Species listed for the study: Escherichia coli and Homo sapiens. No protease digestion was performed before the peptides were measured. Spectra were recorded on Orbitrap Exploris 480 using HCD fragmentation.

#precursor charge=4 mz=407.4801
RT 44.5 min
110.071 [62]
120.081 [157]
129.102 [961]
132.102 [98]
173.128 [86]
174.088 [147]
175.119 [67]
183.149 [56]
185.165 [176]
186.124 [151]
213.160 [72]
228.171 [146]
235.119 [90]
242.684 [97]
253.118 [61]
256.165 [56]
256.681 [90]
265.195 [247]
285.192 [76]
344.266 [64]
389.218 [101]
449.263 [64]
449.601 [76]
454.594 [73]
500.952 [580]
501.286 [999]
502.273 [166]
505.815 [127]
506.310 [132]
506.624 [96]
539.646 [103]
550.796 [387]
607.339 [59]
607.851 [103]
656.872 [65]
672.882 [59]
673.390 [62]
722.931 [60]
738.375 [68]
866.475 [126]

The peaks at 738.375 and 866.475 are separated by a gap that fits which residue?
Gap 128.100: lysine (K), residue mass 128.095.

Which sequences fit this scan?
NSIVLPHKELSRSF
Probability: 0.99

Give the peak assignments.
ion	m/z
y9++	550.796
y8++	502.273
Imm-F	120.081
a2+	174.088
y7+	866.475
y6+	738.375
y11++	656.872
Imm-H	110.071
y2+	253.118
y10++	607.339

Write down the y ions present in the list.
y2, y6, y7, y8, y9, y10 and y11.